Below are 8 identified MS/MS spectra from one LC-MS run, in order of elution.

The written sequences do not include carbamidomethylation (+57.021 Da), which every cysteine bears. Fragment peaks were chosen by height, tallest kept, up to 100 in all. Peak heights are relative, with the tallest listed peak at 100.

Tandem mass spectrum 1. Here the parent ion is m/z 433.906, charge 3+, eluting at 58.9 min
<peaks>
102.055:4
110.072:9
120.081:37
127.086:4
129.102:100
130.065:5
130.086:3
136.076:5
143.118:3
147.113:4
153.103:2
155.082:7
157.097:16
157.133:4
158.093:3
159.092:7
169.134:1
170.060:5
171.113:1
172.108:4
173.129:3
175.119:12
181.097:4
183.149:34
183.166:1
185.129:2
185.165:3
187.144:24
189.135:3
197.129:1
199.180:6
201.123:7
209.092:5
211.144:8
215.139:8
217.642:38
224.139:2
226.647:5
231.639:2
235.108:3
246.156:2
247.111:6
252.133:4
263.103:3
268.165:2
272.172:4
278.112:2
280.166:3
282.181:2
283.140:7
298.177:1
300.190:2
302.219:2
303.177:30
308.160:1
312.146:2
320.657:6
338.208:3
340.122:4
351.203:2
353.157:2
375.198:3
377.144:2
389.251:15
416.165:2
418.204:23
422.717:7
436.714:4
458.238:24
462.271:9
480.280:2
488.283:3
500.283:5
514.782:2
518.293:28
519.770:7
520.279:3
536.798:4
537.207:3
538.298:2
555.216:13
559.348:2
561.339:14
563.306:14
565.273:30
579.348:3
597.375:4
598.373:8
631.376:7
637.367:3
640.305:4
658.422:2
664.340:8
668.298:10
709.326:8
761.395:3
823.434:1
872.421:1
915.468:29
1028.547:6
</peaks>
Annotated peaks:
175.119,y1 +R
246.156,y2 +A
303.177,y3 +G
418.204,y4 +D
565.273,y5 +F
283.140,y5^2
664.340,y6 +V
761.395,y7 +P
157.097,b2 +GV
158.093,y1-NH3
422.717,y8-H2O^2
915.468,y9-H2O
458.238,y9-H2O^2
1028.547,y10-H2O
514.782,y10-H2O^2
563.306,y11-H2O^2
129.102,a2
157.133,int. IA-CO
169.134,int. VP-CO
183.149,int. PI-CO
185.129,int. IA
197.129,int. VP
211.144,int. PI
235.108,int. FD-CO
263.103,int. FD
280.166,int. TPV-H2O
282.181,int. PIA
298.177,int. TPV
480.280,int. PIATP
579.348,int. PIATPV
120.081,immonium F
Top hit: GVPIATPVFDGAR
Match confidence: 0.99
Lower-ranked matches: none close
Share of listed intensity explained: 52%
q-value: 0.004
Observed mass: 1298.696 Da
Order not shown by the fragments: G1-V2, P3-T6

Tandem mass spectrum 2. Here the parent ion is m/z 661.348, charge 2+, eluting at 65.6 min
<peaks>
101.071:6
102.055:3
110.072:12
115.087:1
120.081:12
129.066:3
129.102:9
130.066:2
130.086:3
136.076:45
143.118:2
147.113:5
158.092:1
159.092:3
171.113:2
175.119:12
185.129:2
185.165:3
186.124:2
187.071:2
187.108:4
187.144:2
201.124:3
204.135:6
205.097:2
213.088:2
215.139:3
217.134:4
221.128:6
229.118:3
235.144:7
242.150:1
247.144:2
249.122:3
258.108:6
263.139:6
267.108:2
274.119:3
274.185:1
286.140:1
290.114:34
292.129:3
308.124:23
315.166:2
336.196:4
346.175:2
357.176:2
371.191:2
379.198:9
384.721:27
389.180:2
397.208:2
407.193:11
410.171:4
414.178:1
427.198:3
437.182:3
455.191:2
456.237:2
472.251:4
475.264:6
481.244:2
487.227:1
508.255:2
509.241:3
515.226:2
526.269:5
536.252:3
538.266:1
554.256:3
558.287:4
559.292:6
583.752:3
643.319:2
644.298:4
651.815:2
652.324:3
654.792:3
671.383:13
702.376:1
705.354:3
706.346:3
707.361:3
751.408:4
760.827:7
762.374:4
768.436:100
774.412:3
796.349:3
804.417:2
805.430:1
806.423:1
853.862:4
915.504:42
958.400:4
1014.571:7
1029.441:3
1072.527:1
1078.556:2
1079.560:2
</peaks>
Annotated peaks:
175.119,y1 +R
671.383,y6
336.196,y6^2
768.436,y7 +P
384.721,y7^2
915.504,y8 +F
1014.571,y9 +V
308.124,b3 +GSY
407.193,b4 +V
554.256,b5 +F
158.092,y1-NH3
751.408,y7-NH3
290.114,b3-H2O
389.180,b4-H2O
536.252,b5-H2O
379.198,a4
526.269,a5
201.124,int. SL
235.144,int. YV-CO
247.144,int. VF
263.139,int. YV
481.244,int. PPAQS
101.071,immonium Q
120.081,immonium F
136.076,immonium Y
Top hit: GSYVFPPAQSLR
Match confidence: 0.90
Lower-ranked matches: none close
Share of listed intensity explained: 62%
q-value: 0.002
Source protein: Methylmalonyl-CoA mutase (LMG27198_00650, A0A9W6LQ01)
Observed mass: 1320.681 Da
Order not shown by the fragments: G1-Y3, P7-L11

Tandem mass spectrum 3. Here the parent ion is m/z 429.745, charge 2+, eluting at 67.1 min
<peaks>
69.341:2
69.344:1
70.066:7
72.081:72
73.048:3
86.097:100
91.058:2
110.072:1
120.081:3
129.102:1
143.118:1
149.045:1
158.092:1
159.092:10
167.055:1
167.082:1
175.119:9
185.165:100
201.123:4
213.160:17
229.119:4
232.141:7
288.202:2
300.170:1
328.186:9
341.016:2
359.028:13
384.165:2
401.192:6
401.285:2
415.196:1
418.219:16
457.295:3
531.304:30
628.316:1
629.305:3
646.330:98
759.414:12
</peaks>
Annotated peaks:
175.119,y1 +R
232.141,y2 +G
418.219,y3 +W
531.304,y4 +L
646.330,y5 +D
759.414,y6 +I
213.160,b2 +VI
328.186,b3 +D
158.092,y1-NH3
401.192,y3-NH3
628.316,y5-H2O
629.305,y5-NH3
185.165,a2
201.123,int. ID-CO
229.119,int. ID
300.170,int. LW
415.196,int. DLW
72.081,immonium V
86.097,immonium L/I
159.092,immonium W
Top hit: VIDLWGR
Match confidence: 0.99
Lower-ranked matches: none close
Share of listed intensity explained: 91%
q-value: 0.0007
Observed mass: 857.475 Da
Order not shown by the fragments: none

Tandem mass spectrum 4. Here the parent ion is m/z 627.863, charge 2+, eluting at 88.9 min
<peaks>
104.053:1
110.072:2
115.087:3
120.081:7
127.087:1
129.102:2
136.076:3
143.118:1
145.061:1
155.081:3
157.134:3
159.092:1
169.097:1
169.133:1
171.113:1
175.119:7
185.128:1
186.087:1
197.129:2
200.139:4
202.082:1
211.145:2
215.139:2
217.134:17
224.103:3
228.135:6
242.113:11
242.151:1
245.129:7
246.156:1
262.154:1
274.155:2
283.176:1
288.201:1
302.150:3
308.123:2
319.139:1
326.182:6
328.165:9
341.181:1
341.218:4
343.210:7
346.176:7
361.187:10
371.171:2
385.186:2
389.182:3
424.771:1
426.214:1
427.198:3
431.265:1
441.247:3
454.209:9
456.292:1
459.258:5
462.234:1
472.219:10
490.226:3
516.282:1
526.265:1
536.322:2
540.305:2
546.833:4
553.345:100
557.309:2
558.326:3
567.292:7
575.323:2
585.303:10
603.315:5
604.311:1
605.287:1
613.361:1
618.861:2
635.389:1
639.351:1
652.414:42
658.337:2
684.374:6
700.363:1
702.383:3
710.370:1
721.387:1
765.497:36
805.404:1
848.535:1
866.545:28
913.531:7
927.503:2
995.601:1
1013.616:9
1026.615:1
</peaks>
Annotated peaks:
175.119,y1 +R
246.156,y2 +A
343.210,y3 +P
456.292,y4 +L
553.345,y5 +P
652.414,y6 +V
765.497,y7 +L
866.545,y8 +T
1013.616,y9 +F
145.061,b2 +SG
242.113,b3 +P
389.182,b4 +F
490.226,b5 +T
603.315,b6 +L
702.383,b7 +V
326.182,y3-NH3
536.322,y5-NH3
635.389,y6-NH3
848.535,y8-H2O
424.771,y8-H2O^2
995.601,y9-H2O
546.833,y10-H2O^2
224.103,b3-H2O
371.171,b4-H2O
472.219,b5-H2O
585.303,b6-H2O
684.374,b7-H2O
361.187,a4
462.234,a5
575.323,a6
618.861,p-H2O^2
127.087,int. GP-CO
155.081,int. GP
169.097,int. PA
169.133,int. VP-CO
197.129,int. VP
211.145,int. PL
215.139,int. TL
217.134,int. PF-CO
245.129,int. PF
302.150,int. GPF
328.165,int. PFT-H2O
346.176,int. PFT
459.258,int. PFTL
558.326,int. PFTLV
120.081,immonium F
Top hit: SGPFTLVPLPAR
Match confidence: 0.99
Lower-ranked matches: none close
Share of listed intensity explained: 79%
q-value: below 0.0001
Observed mass: 1253.711 Da
Order not shown by the fragments: S1-G2

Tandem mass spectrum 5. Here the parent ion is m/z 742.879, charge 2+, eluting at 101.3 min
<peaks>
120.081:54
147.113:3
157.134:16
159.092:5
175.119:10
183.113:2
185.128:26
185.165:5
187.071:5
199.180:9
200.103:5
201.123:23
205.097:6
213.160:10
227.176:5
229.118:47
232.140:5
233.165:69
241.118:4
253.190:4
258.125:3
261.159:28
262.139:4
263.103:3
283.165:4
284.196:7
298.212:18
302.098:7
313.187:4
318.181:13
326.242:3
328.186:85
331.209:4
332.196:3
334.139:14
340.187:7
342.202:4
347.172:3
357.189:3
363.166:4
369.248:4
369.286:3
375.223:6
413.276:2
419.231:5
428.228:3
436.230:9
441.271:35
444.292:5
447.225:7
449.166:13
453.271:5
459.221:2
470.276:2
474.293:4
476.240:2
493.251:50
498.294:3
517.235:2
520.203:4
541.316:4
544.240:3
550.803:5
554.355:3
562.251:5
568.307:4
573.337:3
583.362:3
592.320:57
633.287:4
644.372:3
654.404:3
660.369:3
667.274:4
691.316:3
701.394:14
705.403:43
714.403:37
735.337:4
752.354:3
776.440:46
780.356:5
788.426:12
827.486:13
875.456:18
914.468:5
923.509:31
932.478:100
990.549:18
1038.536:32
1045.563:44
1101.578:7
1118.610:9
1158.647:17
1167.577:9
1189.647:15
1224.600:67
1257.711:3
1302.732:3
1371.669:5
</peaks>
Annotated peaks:
175.119,y1 +R
232.140,y2 +G
436.230,y4 +GF
493.251,y5 +G
592.320,y6 +V
705.403,y7 +I
776.440,y8 +A
923.509,y9 +F
1038.536,y10 +D
1167.577,y11 +E
1224.600,y12 +G
1371.669,y13 +F
261.159,b2 +LF
318.181,b3 +G
447.225,b4 +E
562.251,b5 +D
780.356,b7 +FA
544.240,b5-H2O
233.165,a2
419.231,a4
157.134,int. AI-CO
185.128,int. AI
185.165,int. IV-CO
187.071,int. GE
205.097,int. FG
213.160,int. IV
263.103,int. DF
284.196,int. AIV
302.098,int. GED
332.196,int. FAI
334.139,int. FGE
449.166,int. FGED
120.081,immonium F
Top hit: LFGEDFAIVGGFGR
Match confidence: 0.99
Lower-ranked matches: none close
Share of listed intensity explained: 49%
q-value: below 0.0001
Source protein: Acetyl-coenzyme A carboxylase carboxyl transferase subunit alpha (accA, A0ABX6EEH4)
Observed mass: 1483.743 Da
Order not shown by the fragments: G11-F12
Likely also present: DIVLIGSSGAELGVR, charge 2, m/z 743.42; its peaks: b2 229.118, b3 328.186, y3 331.209, b4 441.271, y4 444.292, b5 554.355, y5 573.337, y6 644.372, y7 701.394, y8 788.426, y9 875.456, y10 932.478, y11 1045.563, y12 1158.647, y13 1257.711

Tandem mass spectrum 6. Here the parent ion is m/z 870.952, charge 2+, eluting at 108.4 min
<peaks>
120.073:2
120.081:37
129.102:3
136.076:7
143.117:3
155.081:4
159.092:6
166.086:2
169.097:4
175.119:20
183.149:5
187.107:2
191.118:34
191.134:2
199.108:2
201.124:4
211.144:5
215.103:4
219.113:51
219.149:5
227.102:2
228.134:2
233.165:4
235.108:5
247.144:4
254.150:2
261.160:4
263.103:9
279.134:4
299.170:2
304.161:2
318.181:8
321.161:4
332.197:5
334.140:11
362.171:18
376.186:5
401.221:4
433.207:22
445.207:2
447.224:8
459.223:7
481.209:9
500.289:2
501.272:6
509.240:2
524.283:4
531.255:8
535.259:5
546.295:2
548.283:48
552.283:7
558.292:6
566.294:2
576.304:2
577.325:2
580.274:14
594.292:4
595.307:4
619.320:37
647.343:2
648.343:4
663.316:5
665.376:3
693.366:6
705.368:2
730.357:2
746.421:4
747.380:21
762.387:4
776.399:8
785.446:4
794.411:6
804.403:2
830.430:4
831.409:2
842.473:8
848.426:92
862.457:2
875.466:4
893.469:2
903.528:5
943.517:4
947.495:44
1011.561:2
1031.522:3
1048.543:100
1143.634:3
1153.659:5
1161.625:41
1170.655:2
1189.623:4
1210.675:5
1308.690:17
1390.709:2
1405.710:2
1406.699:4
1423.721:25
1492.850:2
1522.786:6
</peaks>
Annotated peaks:
175.119,y1 +R
304.161,y2 +E
548.283,y4 +PF
619.320,y5 +A
747.380,y6 +Q
848.426,y7 +T
947.495,y8 +V
1048.543,y9 +T
1161.625,y10 +L
1308.690,y11 +F
1423.721,y12 +D
1522.786,y13 +V
219.113,b2 +AF
318.181,b3 +V
433.207,b4 +D
580.274,b5 +F
693.366,b6 +L
794.411,b7 +T
893.469,b8 +V
531.255,y4-NH3
730.357,y6-NH3
1031.522,y9-NH3
1405.710,y12-H2O
1406.699,y12-NH3
776.399,b7-H2O
875.466,b8-H2O
191.118,a2
552.283,a5
169.097,int. AP
187.107,int. VD-CO
201.124,int. TV
215.103,int. VD
219.149,int. FV-CO
233.165,int. FL-CO
235.108,int. DF-CO
247.144,int. FV
261.160,int. FL
263.103,int. DF
362.171,int. FVD
376.186,int. DFL
445.207,int. APFE
509.240,int. FVDF
120.081,immonium F
Top hit: AFVDFLTVTQAPFER
Match confidence: 0.99
Lower-ranked matches: none close
Share of listed intensity explained: 77%
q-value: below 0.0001
Source protein: Protein nucleotidyltransferase YdiU (ydiU, A0A3G8M1X1)
Observed mass: 1739.889 Da
Order not shown by the fragments: A1-F2, P12-F13

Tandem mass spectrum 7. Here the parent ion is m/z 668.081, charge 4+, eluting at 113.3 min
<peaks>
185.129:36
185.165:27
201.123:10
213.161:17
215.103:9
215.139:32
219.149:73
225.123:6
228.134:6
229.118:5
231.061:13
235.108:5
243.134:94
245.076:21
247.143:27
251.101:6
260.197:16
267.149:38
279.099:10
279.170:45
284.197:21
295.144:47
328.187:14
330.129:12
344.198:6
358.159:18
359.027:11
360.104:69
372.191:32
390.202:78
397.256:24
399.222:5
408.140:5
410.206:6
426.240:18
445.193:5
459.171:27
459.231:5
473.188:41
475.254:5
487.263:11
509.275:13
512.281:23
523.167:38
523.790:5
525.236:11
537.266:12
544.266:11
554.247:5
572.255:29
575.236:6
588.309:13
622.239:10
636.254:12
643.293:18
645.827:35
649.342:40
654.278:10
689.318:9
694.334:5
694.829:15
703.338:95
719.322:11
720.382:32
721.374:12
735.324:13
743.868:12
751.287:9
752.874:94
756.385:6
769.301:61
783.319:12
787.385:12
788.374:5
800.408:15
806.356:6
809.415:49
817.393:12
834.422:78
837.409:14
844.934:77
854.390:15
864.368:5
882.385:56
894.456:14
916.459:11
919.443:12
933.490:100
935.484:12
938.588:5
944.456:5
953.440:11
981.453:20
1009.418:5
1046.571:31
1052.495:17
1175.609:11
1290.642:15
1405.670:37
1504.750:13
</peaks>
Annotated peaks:
260.197,y2 +IK
397.256,y3 +H
512.281,y4 +D
649.342,y5 +H
720.382,y6 +A
834.422,y7 +N
933.490,y8 +V
1046.571,y9 +I
523.790,y9^2
1175.609,y10 +E
588.309,y10^2
1290.642,y11 +D
645.827,y11^2
1405.670,y12 +D
703.338,y12^2
1504.750,y13 +V
752.874,y13^2
809.415,y14^2 +L
844.934,y15^2 +A
894.456,y16^2 +V
247.143,b2 +FV
410.206,b3 +Y
525.236,b4 +D
654.278,b5 +E
769.301,b6 +D
882.385,b7 +L
981.453,b8 +V
1052.495,b9 +A
817.393,y7-NH3
916.459,y8-NH3
694.334,y12-H2O^2
694.829,y12-NH3^2
743.868,y13-H2O^2
800.408,y14-H2O^2
751.287,b6-H2O
864.368,b7-H2O
219.149,a2
854.390,a7
185.129,int. AL
185.165,int. LV-CO
201.123,int. DL-CO
213.161,int. LV
215.103,int. VD
215.139,int. EI-CO
225.123,int. EI-H2O
229.118,int. DL
231.061,int. DD
243.134,int. EI
245.076,int. DE
251.101,int. YD-CO
279.099,int. YD
284.197,int. LVA
328.187,int. DLV
330.129,int. VDD
358.159,int. EDL
360.104,int. DED
399.222,int. DLVA
408.140,int. YDE
459.171,int. VDDE
473.188,int. DEDL
523.167,int. YDED
Top hit: FVYDEDLVALVDDEIVNAHDHIK
Match confidence: 0.99
Lower-ranked matches: none close
Share of listed intensity explained: 75%
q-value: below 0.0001
Source protein: 2-isopropylmalate synthase (leuA, A0ABX6EH97)
Observed mass: 2668.295 Da
Order not shown by the fragments: F1-V2, I22-K23

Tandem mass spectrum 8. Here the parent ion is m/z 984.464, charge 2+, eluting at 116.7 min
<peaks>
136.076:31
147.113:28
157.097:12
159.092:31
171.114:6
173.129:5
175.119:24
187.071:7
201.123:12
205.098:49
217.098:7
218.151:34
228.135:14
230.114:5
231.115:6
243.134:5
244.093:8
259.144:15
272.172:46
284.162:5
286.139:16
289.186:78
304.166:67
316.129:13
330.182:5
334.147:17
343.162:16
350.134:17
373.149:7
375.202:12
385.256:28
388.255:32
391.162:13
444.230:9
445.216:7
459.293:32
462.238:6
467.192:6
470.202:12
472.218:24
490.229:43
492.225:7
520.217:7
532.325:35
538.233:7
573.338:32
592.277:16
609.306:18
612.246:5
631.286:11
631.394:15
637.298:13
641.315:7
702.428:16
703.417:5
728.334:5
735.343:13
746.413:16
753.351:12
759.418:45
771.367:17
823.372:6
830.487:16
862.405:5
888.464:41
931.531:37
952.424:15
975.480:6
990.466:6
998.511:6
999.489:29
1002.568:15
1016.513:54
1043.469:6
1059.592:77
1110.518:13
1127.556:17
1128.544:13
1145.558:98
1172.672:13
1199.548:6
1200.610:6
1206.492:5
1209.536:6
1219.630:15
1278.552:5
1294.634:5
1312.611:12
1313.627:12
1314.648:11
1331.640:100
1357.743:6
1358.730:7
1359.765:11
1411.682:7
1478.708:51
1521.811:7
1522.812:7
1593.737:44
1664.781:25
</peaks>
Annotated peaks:
147.113,y1 +K
218.151,y2 +A
289.186,y3 +A
388.255,y4 +V
459.293,y5 +A
573.338,y6 +N
759.418,y7 +W
888.464,y8 +E
1016.513,y9 +Q
1145.558,y10 +E
1331.640,y11 +W
1478.708,y12 +F
1593.737,y13 +D
1664.781,y14 +A
205.098,b2 +FG
304.166,b3 +V
375.202,b4 +A
490.229,b5 +D
637.298,b6 +F
823.372,b7 +W
952.424,b8 +E
1209.536,b10 +QE
201.123,y2-NH3
998.511,y9-H2O
999.489,y9-NH3
1127.556,y10-H2O
1128.544,y10-NH3
1313.627,y11-H2O
472.218,b5-H2O
462.238,a5
609.306,a6
157.097,int. GV
171.114,int. VA
187.071,int. AD
228.135,int. GVA
286.139,int. VAD
316.129,int. WE
343.162,int. GVAD
520.217,int. ADFW
159.092,immonium W
Top hit: FGVADFWEQEWNAVAAK
Match confidence: 0.99
Lower-ranked matches: none close
Share of listed intensity explained: 60%
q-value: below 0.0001
Source protein: Uncharacterized protein (EHO51_01660, A0A3G8M0W8)
Observed mass: 1966.913 Da
Order not shown by the fragments: F1-G2

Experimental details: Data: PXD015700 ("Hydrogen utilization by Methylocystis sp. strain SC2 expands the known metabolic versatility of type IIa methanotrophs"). The sample originates from Methylocystis hydrogenophila. Recorded for this sample: strain: SC2; material: cells. The digest was prepared with trypsin. Source instrument: Q Exactive.